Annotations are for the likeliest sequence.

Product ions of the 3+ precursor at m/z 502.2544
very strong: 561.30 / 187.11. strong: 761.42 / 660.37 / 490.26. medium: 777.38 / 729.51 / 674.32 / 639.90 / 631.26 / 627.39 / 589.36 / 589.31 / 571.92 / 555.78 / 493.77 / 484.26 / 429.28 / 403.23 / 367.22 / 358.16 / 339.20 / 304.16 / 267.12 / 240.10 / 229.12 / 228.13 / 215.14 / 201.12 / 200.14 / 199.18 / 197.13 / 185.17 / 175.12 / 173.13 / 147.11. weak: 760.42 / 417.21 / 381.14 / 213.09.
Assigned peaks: 561.30 y5+, 187.11 a2+, 761.42 y7+, 490.26 y4+, 660.37 y6+, 175.12 y1+, 215.14 int. IT, 173.13 int. TV-CO, 201.12 int. TV, 403.23 y3+, 197.13 int. IT-H2O, 631.26 b6+, 229.12 int. VE, 304.16 y2+, 358.16 int. VEE
Potential peptides:
1) DVEETGITVASVER: confident
Modifications: none; Formula: C62H105N17O26; Theoretical neutral mass: 1503.7417 Da; Explained intensity: 66%; Bonds covered: 8 of 13; From protein: Zinc finger CCCH domain-containing protein 15 (Zc3h15, Q3TIV5); Location: 341-354; Observed mass: 1503.741 Da

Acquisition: The sample analysed here came from Mus musculus. Conditions of this sample: material: RNA pull-down eluate from differentiated neuronal cell lysate; extract: desthiobiotinylated RNA affinity purification. Proteins were digested with trypsin. Instrument used: Q Exactive HF. These are deconvoluted peaks, so an ion of higher charge, the precursor included, can appear at its 1+ m/z.